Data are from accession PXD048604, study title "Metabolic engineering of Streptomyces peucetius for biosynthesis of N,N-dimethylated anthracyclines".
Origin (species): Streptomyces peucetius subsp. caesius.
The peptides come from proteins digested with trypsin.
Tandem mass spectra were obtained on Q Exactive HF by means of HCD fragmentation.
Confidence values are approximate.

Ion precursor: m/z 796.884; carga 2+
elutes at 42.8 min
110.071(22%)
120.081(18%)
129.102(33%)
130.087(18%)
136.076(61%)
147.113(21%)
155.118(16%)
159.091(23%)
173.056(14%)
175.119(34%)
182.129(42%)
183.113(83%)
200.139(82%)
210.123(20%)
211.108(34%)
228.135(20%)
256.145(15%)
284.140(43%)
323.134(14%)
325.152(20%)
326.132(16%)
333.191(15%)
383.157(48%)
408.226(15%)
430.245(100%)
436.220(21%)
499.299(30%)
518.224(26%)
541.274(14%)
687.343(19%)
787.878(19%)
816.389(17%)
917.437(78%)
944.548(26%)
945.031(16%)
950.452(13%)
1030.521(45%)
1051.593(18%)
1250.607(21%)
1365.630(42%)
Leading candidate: QVN(+0.98)GYITEQEPWK
Probability: 0.99
Competing matches: none found
Mods: deamidation on N3
Elemental formula: C72H105N17O24
Calculated monoisotopic mass: 1591.7518 Da
Bond coverage: 9 of 12
Organism: Streptomyces peucetius
Explained peaks: 129.102 (y_1-H2O+), 130.087 (y_1-NH3+), 136.076 (Imm-Y), 147.113 (y_1+), 159.091 (Imm-W), 173.056 (int N(+0.98)G), 200.139 (a_2+), 210.123 (b_2-H2O+), 211.108 (b_2-NH3+), 228.135 (b_2+), 256.145 (int PW-CO), 284.140 (int PW), 325.152 (b_3-H2O+), 326.132 (b_3-NH3+), 333.191 (y_2+), 383.157 (b_4-NH3+), 430.245 (y_3+), 541.274 (y_4-H2O+), 687.343 (y_5+), 787.878 (prec-H2O++), 816.389 (y_6+), 917.437 (y_7+), 1030.521 (y_8+), 1250.607 (y_10+), 1365.630 (y_11+)